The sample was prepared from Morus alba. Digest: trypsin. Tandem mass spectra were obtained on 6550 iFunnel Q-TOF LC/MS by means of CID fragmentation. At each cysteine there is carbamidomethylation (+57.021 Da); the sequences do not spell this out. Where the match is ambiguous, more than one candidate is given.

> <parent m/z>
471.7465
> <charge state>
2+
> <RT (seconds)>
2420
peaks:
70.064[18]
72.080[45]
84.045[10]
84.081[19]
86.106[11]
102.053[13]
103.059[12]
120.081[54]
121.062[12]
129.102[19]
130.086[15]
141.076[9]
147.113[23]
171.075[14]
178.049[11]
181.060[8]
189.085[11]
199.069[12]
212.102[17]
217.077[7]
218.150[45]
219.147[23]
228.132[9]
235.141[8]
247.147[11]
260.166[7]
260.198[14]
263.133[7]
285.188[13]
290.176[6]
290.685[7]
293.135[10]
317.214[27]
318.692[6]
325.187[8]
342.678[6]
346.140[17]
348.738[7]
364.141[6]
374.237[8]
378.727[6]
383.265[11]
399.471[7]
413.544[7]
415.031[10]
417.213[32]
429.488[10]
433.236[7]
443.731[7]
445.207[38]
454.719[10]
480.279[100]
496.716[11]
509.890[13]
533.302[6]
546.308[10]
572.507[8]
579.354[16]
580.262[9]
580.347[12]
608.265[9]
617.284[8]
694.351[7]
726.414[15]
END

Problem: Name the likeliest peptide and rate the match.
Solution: ESFVYVAK - high

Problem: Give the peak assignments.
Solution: 147.113 (y(1)), 218.150 (y(2)), 317.214 (y(3)), 480.279 (y(4)), 579.354 (y(5)), 290.176 (y(5)++), 726.414 (y(6)), 217.077 (b(2)), 364.141 (b(3)), 129.102 (y(1)-H2O), 130.086 (y(1)-NH3), 199.069 (b(2)-H2O), 346.140 (b(3)-H2O), 445.207 (b(4)-H2O), 608.265 (b(5)-H2O), 102.053 (a(1)), 189.085 (a(2)), 72.080 (imm V), 84.045 (imm E-H2O), 84.081 (imm K-NH3), 120.081 (imm F)

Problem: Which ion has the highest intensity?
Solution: The ion y(4) gives the peak at m/z 480.279; it corresponds to the last 4 residues (YVAK), charge 1+.

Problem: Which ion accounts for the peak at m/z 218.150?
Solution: At m/z 218.150: y(2), corresponding to the last 2 residues (AK), charge 1+.

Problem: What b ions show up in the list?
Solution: b2 and b3.